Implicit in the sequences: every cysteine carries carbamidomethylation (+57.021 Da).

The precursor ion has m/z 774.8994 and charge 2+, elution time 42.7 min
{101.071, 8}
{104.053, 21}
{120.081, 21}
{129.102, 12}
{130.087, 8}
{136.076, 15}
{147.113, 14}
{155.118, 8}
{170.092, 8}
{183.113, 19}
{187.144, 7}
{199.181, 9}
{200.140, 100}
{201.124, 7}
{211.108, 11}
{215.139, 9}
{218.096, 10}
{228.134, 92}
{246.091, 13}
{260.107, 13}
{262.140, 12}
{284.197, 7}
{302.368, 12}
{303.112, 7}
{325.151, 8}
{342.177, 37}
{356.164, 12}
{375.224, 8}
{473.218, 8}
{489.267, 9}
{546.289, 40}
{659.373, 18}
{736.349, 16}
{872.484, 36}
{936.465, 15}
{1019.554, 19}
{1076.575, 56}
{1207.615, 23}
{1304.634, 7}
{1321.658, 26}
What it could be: {"NLNMGFVNIGNLDK": "99%"}
Chemical formula: C67H109N19O21S; Calculated monoisotopic mass: 1547.7766 Da; Source protein: UPF0422 protein lpg2959 (lpg2959, Q5ZRC3); Protein positions: 247-260; Organism: Legionella pneumophila; Residues whose order the peaks leave open: N1-L2, V7-N8
Identified fragments:
mz,ion
147.113,y1
262.140,y2
375.224,y3
489.267,y4
546.289,y5
659.373,y6
872.484,y8
1019.554,y9
1076.575,y10
1207.615,y11
1321.658,y12
228.134,b2
342.177,b3
473.218,b4
129.102,y1-H2O
130.087,y1-NH3
1304.634,y12-NH3
211.108,b2-NH3
325.151,b3-NH3
200.140,a2
218.096,int. NM-CO
246.091,int. NM
303.112,int. NMG
104.053,imm. M
120.081,imm. F

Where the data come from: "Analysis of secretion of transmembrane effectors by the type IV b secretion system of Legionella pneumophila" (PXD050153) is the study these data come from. The sample was sourced from Legionella pneumophila. Proteolytic enzyme: trypsin. Peptides were fragmented with HCD and the spectra were recorded on Q Exactive.